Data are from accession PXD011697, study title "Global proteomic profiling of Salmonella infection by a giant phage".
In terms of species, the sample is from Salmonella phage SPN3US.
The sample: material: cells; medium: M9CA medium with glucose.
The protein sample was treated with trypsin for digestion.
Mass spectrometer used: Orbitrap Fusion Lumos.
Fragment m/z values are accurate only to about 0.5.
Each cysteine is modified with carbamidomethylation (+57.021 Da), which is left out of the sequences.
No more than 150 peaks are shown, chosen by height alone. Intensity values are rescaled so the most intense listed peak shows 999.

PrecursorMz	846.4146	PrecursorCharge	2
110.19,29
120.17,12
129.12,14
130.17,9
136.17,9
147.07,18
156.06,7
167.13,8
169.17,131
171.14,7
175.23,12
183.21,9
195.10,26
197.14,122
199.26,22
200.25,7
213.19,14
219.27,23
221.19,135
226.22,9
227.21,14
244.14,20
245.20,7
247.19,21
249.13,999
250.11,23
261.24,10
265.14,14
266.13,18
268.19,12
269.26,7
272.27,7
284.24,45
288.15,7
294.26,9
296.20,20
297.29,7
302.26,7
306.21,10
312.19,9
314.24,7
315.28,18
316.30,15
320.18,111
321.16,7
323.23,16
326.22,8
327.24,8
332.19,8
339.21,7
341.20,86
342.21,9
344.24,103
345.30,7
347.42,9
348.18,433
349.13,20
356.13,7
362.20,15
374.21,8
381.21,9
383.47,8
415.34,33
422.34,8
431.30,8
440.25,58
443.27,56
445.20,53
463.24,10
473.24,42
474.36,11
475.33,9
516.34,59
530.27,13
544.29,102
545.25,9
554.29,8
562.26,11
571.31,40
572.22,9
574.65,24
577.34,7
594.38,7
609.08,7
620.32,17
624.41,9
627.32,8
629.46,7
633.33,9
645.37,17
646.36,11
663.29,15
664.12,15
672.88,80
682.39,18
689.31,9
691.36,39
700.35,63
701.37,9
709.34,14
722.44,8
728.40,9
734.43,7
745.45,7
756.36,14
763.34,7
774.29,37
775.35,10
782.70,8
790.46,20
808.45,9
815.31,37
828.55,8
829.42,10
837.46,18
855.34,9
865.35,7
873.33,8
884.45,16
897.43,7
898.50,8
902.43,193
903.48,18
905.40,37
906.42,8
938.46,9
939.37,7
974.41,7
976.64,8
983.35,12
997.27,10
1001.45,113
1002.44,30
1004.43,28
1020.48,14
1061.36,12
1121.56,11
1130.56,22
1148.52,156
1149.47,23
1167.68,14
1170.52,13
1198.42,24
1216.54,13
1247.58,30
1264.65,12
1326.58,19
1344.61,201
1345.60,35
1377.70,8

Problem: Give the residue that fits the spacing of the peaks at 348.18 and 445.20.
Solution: The gap equals 97.02 and corresponds to proline (P), which has a residue mass of 97.05.

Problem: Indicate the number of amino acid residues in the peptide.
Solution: It contains 15 residues.

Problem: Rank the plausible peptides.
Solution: [-17.0265]-QHVPVFVSDEMVGHK
Confidence: 99%

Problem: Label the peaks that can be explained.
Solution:
284.24: y2
341.20: y3
440.25: y4
571.31: y5
700.35: y6
815.31: y7
902.43: y8
1001.45: y9
1148.52: y10
1247.58: y11
1344.61: y12
672.88: y12^2
249.13: b2
348.18: b3
445.20: b4
544.29: b5
691.36: b6
790.46: b7
1130.56: y10-H2O
221.19: a2
320.18: a3
516.34: a5
110.19: imm. H
545.25: b5 iso1
572.22: y5 iso1
701.37: y6 iso1
903.48: y8 iso1
1002.44: y9 iso1
1149.47: y10 iso1
1345.60: y12 iso1